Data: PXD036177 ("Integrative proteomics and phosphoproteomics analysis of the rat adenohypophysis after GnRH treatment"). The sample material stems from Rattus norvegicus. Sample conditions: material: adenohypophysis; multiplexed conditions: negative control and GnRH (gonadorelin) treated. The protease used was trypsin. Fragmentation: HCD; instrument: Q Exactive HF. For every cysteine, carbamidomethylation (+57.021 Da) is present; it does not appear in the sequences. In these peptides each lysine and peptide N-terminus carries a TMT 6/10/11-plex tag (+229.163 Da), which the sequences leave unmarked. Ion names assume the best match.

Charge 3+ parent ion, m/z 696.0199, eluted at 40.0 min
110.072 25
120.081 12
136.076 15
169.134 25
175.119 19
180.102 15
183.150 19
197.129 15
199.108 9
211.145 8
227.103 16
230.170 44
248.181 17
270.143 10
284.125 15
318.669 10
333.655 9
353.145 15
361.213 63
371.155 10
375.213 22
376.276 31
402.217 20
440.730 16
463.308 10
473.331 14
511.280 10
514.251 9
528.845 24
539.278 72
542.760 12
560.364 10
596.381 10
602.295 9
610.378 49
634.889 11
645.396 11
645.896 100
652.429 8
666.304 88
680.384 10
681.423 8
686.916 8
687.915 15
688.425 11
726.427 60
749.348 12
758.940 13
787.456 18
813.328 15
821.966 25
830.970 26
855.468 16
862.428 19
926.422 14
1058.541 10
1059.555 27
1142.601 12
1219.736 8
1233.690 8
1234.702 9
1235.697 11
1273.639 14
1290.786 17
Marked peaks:
ion	m/z
y1 +R	175.119
y6	726.427
y7 +E	855.468
y9 +GF	1059.555
b2 +GD	402.217
b3 +H	539.278
b3++	270.143
b4++ +P	318.669
b5++ +I	375.213
b6++ +M	440.730
b7++ +M[+15.9949]	514.251
b8++ +G	542.760
y10-CH4SO	1142.601
y11-CH4SO	1273.639
a3	511.280
H immonium	110.072
F immonium	120.081
whole tag	230.170
Potential peptides:
1) GDHPIMM[+15.9949]GFEPLVNQR | very likely, 90%
2) GDHPIM[+15.9949]MGFEPLVNQR | long shot, 5%
Positional isomers that this scan does not fully resolve.
Modified residues: oxidation on M7 | Molecular formula: C88[13C]4H145N24[15N]O26S2 | Bond coverage: 10 of 15 | Source protein: N-alpha-acetyltransferase 35, NatC auxiliary subunit (Naa35, Q6DKG0) | Residues: 292-307